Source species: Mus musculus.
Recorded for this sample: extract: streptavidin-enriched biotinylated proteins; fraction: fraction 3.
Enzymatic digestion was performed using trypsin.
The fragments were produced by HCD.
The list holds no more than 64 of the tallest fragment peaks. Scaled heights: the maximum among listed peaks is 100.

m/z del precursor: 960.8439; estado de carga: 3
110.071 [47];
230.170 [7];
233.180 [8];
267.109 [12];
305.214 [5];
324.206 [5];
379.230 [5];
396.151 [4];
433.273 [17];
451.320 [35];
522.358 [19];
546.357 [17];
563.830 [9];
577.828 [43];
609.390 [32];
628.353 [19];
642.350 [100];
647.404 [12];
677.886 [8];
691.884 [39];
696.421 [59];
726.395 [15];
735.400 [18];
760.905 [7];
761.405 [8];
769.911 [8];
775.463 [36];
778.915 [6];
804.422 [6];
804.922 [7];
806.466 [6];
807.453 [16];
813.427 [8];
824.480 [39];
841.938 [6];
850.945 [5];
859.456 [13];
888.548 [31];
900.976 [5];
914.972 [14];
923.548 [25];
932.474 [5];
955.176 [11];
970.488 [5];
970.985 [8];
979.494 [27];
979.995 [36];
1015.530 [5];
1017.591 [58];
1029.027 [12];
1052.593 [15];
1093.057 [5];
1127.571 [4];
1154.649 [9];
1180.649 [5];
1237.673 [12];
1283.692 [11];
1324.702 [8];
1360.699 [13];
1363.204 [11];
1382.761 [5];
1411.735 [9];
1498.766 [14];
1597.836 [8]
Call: (+304.21)-QITQIEHEVSSSGQEVQSSAK(+304.21) (99%)
Modified residues: a TMTpro tag on the N-terminus and a TMTpro tag on K21
Elemental formula: C109[13C]14H204N30[15N]4O44
Theoretical neutral mass: 2879.5122 Da
Matched intensity: 88%
Bond coverage: 20 of 20
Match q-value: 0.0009
Organism: Homo sapiens
Precursor neutral mass: 2879.510 Da
Cleavage: one end was not made by the enzyme
Stretches of unproven order: none
Labelled peaks:
642.350	b8^2
696.421	y4
1017.591	b6
110.071	H immonium
577.828	b7^2
824.480	y5
691.884	b9^2
775.463	b4
979.995	b15^2 M+1
451.320	y1
609.390	y3
888.548	b5
979.494	b15^2
923.548	y6
522.358	y2
735.400	b10^2
433.273	b1
546.357	b2
807.453	y5-17
726.395	b10-18^2
1052.593	y7
1498.766	y12
914.972	b14^2
1029.027	b16^2
1237.673	y9
647.404	b3
267.109	internal EH
1283.692	b8
955.176	parent-17^3
1154.649	b7
1411.735	y11
813.427	b12-18^2
970.985	b15-17^2
769.911	b11-18^2
1324.702	y10
1597.836	y13
841.938	b13-18^2
806.466	y5-18
778.915	b11^2
1382.761	b9
305.214	cleaved tag
850.945	b13^2
932.474	y15^2
1093.057	b17^2
970.488	b15-18^2
1180.649	y8
396.151	internal EHE
1127.571	b18-18^2